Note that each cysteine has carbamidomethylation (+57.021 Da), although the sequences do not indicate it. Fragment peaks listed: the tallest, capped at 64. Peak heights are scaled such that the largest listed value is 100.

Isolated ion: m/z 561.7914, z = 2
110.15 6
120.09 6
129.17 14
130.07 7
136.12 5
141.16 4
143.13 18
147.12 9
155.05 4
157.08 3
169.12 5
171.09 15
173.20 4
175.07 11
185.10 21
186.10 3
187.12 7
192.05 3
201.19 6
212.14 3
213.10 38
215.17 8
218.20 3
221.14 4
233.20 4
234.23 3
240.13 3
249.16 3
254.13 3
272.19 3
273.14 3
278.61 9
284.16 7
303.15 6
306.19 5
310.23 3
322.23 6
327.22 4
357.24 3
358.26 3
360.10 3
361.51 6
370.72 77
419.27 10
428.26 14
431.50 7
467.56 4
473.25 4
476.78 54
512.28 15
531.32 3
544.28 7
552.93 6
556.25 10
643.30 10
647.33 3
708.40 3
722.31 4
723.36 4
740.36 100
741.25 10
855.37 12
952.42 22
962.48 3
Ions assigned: 110.15 = Imm-H, 143.13 = a2, 157.08 = y1-H2O, 171.09 = b2, 175.07 = y1, 240.13 = a3, 306.19 = y2, 322.23 = y5 2+, 370.72 = y6 2+, 419.27 = y3, 428.26 = y7 2+, 476.78 = y8 2+, 512.28 = y9 2+, 556.25 = y4, 643.30 = y5, 722.31 = y6-H2O, 740.36 = y6, 741.25 = y6 iso1, 855.37 = y7, 952.42 = y8
Leading candidate: VAPDPSHLMR
Chance of being right: 99%
Not ruled out: none
Modifications: none
Theoretical neutral mass: 1121.5652 Da
Error: +2.7 ppm
Matched intensity: 61%
Cleavages seen: 9 of 9
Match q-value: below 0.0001
Stretches of unproven order: none

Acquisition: The specimen is from Salmonella phage SPN3US. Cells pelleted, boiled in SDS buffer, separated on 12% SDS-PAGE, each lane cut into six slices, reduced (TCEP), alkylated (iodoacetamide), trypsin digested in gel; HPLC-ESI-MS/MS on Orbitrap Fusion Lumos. The sample: material: cells; medium: M9CA medium with glucose. Peptides were produced with trypsin as the protease. Instrument = Orbitrap Fusion Lumos. MS2 resolution: low (0.5 m/z tolerance).